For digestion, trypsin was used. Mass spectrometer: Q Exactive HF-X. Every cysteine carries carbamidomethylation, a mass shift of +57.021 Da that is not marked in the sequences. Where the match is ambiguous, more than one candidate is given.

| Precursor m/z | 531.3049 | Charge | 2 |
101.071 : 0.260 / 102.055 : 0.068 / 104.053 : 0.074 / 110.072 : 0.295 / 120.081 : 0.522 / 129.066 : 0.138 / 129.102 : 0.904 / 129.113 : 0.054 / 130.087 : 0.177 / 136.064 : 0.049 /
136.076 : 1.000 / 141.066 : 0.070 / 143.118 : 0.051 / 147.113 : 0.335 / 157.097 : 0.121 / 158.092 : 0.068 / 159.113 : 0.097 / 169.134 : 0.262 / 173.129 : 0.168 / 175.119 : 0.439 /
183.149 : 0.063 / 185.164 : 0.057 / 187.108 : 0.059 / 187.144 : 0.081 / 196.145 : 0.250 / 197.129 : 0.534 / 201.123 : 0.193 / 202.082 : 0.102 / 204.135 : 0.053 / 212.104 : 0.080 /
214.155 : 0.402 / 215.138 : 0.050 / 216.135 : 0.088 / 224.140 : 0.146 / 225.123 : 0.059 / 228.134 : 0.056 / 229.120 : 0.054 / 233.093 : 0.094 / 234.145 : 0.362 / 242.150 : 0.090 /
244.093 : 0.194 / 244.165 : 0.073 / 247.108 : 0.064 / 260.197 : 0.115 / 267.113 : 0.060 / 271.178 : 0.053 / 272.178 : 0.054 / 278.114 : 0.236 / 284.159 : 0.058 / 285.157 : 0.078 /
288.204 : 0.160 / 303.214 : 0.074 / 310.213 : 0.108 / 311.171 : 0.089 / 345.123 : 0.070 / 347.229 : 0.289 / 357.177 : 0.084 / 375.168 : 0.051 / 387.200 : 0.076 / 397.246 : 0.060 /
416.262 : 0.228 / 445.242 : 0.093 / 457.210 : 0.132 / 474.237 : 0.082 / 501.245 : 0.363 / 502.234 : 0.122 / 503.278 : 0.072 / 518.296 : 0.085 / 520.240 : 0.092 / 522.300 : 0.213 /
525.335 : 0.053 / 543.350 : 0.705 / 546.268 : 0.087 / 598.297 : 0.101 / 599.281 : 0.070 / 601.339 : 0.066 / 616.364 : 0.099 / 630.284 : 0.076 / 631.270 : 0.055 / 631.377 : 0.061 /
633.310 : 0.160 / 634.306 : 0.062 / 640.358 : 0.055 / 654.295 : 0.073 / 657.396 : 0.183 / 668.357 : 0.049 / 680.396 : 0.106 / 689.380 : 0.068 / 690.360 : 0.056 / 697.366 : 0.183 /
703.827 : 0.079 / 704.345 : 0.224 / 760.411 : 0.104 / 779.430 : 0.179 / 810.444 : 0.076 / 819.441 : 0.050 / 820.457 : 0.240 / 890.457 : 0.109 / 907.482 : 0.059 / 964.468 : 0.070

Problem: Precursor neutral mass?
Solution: Taking the proton mass 1.00728 off the m/z and then multiplying by 2 gives 1060.595 Da.

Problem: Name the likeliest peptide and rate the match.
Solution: QLYNPVLSK
Confidence: 99%

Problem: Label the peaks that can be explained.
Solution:
101.07 a_1
129.10 y_1-H2O
130.09 y_1-NH3
136.08 immonium Y
147.11 y_1
214.16 a_2
215.14 y_4-NH3++
216.14 y_2-H2O
224.14 b_2-H2O
225.12 b_2-NH3
234.15 y_2
242.15 b_2
272.18 y_5++
310.21 PVL internal
311.17 NPV internal
347.23 y_3
375.17 YNP internal
387.20 b_3-H2O
397.25 PVLS internal
474.24 YNPV internal
501.25 b_4-H2O
502.23 b_4-NH3
522.30 p-H2O++
525.34 y_5-H2O
543.35 y_5
598.30 b_5-H2O
599.28 b_5-NH3
657.40 y_6
697.37 b_6-H2O
810.44 b_7-H2O
820.46 y_7

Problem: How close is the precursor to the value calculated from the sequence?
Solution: That is an error of +3.3 ppm, since the calculated m/z is 531.3031.

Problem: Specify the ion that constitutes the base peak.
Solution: The peak at m/z 136.076 is assigned to immonium Y, which represents the immonium ion of tyrosine.